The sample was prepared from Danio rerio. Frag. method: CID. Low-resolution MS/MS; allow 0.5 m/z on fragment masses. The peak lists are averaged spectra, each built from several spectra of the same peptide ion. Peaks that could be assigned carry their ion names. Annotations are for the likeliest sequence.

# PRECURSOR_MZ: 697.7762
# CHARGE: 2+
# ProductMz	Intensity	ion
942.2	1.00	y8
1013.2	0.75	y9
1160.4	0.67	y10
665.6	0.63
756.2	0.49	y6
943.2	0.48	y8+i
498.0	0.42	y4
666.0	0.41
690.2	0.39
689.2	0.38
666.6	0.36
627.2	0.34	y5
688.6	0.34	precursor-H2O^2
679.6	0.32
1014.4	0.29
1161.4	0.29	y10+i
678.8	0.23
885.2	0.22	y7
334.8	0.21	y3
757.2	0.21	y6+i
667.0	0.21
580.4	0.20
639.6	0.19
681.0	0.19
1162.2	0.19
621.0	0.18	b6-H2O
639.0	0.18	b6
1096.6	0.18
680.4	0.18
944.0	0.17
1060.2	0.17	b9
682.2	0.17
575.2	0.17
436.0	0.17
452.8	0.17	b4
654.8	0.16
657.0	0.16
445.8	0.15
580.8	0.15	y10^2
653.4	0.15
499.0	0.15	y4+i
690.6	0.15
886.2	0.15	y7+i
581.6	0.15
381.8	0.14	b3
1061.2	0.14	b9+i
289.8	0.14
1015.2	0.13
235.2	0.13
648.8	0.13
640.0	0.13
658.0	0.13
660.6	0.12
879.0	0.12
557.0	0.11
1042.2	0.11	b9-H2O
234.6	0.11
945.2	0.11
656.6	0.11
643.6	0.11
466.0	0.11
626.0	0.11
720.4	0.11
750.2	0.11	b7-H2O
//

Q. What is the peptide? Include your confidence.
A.
1. SM(ox)M(ox)AGEEEYSTK: 0.99

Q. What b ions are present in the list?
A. b3, b4, b6 and b9.

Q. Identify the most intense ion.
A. The signal at m/z 942.2 corresponds to y8, namely the last 8 residues (GEEEYSTK), charge 1+.

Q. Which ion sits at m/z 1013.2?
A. You are looking at y9 at m/z 1013.2, which corresponds to the last 9 residues (AGEEEYSTK), charge 1+.